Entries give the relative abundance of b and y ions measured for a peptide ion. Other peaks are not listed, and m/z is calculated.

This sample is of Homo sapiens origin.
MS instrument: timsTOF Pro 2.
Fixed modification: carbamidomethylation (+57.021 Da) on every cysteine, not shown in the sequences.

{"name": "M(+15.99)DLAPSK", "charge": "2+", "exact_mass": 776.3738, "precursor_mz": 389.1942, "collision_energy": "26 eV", "x": [630.346, 515.319, 447.191, 402.235, 376.154, 331.198, 263.070, 234.145], "abundance": [21, 27, 22, 52, 43, 100, 35, 31], "annotation": ["y6", "y5", "b4", "y4", "b3", "y3", "b2", "y2"]}

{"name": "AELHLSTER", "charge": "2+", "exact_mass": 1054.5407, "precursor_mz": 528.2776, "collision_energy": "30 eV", "x": [855.468, 742.384, 651.346, 605.325, 564.314, 492.241, 451.230, 405.209, 314.171, 304.162], "abundance": [9, 28, 8, 30, 20, 63, 15, 18, 8, 100], "annotation": ["y7", "y6", "b6", "y5", "b5", "y4", "b4", "y3", "b3", "y2"]}

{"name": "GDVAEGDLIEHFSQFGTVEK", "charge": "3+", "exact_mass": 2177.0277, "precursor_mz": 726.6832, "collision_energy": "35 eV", "x": [1421.706, 1308.622, 1179.579, 1136.522, 1042.520, 1016.468, 1003.497, 999.463, 953.963, 918.444, 895.452, 870.420, 853.923, 825.412, 808.420, 767.899, 757.336, 749.844, 711.357, 680.361, 654.815, 644.252, 642.299, 590.293, 533.293, 529.225, 521.764, 476.271, 472.204, 375.224, 343.161, 276.155, 272.124], "abundance": [4, 4, 5, 1, 8, 1, 8, 1, 100, 89, 15, 3, 77, 9, 2, 16, 3, 2, 8, 13, 9, 3, 2, 10, 10, 3, 3, 3, 11, 9, 26, 8, 34], "annotation": ["y12", "y11", "y10", "b11", "y9", "b19²⁺", "y18²⁺", "b10", "y17²⁺", "y16²⁺", "y8", "b9", "y15²⁺", "y14²⁺", "y7", "y13²⁺", "b8", "b14²⁺", "y12²⁺", "y6", "y11²⁺", "b7", "b12²⁺", "y10²⁺", "y5", "b6", "y9²⁺", "y4", "b5", "y3", "b4", "y2", "b3"]}

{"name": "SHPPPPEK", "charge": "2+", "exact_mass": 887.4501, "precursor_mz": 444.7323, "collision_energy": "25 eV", "x": [664.366, 567.314, 470.261, 322.151, 225.098], "abundance": [100, 39, 52, 56, 66], "annotation": ["y6", "y5", "y4", "b3", "b2"]}

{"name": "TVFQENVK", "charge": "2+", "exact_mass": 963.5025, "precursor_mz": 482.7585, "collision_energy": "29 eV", "x": [863.462, 818.404, 764.394, 617.325, 605.293, 489.267, 476.250, 360.224, 348.192, 246.181, 201.123], "abundance": [5, 4, 100, 20, 9, 22, 18, 16, 7, 20, 42], "annotation": ["y7", "b7", "y6", "y5", "b5", "y4", "b4", "y3", "b3", "y2", "b2"]}

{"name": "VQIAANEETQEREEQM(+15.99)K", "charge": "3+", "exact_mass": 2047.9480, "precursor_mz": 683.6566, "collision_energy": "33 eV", "x": [1093.494, 975.447, 911.418, 855.421, 854.876, 836.393, 819.357, 814.382, 783.839, 726.817, 726.378, 662.296, 597.775, 597.336, 551.249, 547.251, 483.293, 483.221, 422.207, 412.255, 341.218, 294.148, 228.134], "abundance": [5, 15, 67, 9, 100, 7, 32, 12, 22, 15, 9, 8, 15, 19, 8, 14, 7, 17, 14, 12, 25, 11, 28], "annotation": ["y8", "y16²⁺", "y15²⁺", "b8", "y14²⁺", "y6", "y13²⁺", "b14²⁺", "y12²⁺", "y11²⁺", "b7", "y10²⁺", "y9²⁺", "b6", "y4", "y8²⁺", "b5", "y7²⁺", "y3", "b4", "b3", "y2", "b2"]}

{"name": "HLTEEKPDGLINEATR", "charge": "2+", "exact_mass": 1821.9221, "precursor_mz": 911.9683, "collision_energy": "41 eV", "x": [873.479, 738.378, 703.373, 481.241, 352.198, 347.204], "abundance": [73, 34, 61, 34, 100, 92], "annotation": ["y8", "b6", "y6", "b4", "b3", "y3"]}

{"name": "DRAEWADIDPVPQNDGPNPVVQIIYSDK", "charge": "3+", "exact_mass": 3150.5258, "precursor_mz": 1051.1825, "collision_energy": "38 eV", "x": [1544.796, 1429.769, 1402.188, 1372.747, 1340.666, 1320.656, 1268.591, 1264.114, 1247.627, 1207.572, 1169.522, 1161.651, 1154.595, 1143.543, 1098.053, 1094.009, 1072.469, 1040.539, 995.948, 965.530, 957.442, 942.479, 893.952, 890.400, 866.462, 861.890, 844.358, 829.923, 804.376, 772.901, 747.355, 738.403, 729.331, 715.388, 686.877, 683.325, 658.294, 634.799, 625.319, 585.265, 581.329, 536.738, 512.235, 479.225, 472.215, 422.683, 349.172, 343.172], "abundance": [8, 25, 16, 31, 19, 36, 38, 18, 18, 30, 21, 9, 20, 24, 42, 38, 30, 25, 41, 23, 43, 100, 26, 33, 37, 19, 7, 40, 26, 29, 16, 34, 30, 42, 27, 21, 7, 44, 19, 94, 47, 24, 83, 37, 19, 73, 35, 35], "annotation": ["y14", "y13", "b25²⁺", "y12", "y24²⁺", "b24²⁺", "b11", "b23²⁺", "y23²⁺", "b22²⁺", "b10", "y10", "y21²⁺", "b21²⁺", "y20²⁺", "b20²⁺", "b9", "y19²⁺", "b18²⁺", "y8", "b8", "y17²⁺", "y16²⁺", "b16²⁺", "y7", "b15²⁺", "b7", "y15²⁺", "b14²⁺", "y14²⁺", "b13²⁺", "y6", "b6", "y13²⁺", "y12²⁺", "b12²⁺", "b5", "b11²⁺", "y5", "b10²⁺", "y10²⁺", "b9²⁺", "y4", "b8²⁺", "b4", "b7²⁺", "y3", "b3"]}

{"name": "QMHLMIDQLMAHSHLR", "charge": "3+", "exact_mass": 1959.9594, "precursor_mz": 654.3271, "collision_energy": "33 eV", "x": [997.459, 964.515, 869.401, 851.437, 851.430, 837.389, 782.908, 754.374, 726.366, 720.390, 660.846, 649.353, 641.290, 621.296, 604.304, 546.790, 512.294, 510.249, 499.233, 435.204, 426.219, 425.262, 397.165, 325.180, 288.203], "abundance": [9, 46, 10, 21, 32, 21, 37, 22, 49, 33, 53, 50, 41, 24, 31, 36, 60, 38, 48, 44, 9, 48, 53, 100, 34], "annotation": ["b8", "y8", "b7", "y14²⁺", "y7", "b14²⁺", "y13²⁺", "b6", "y12²⁺", "y6", "y11²⁺", "y5", "b5", "b10²⁺", "y10²⁺", "y9²⁺", "y4", "b4", "b8²⁺", "b7²⁺", "y7²⁺", "y3", "b3", "y5²⁺", "y2"]}

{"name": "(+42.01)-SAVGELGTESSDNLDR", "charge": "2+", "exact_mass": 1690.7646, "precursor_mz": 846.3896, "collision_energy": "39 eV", "x": [1093.476, 1036.454, 935.406, 757.373, 656.325, 599.304, 486.219, 357.177], "abundance": [57, 72, 44, 96, 53, 72, 16, 100], "annotation": ["y10", "y9", "y8", "b8", "b7", "b6", "b5", "b4"]}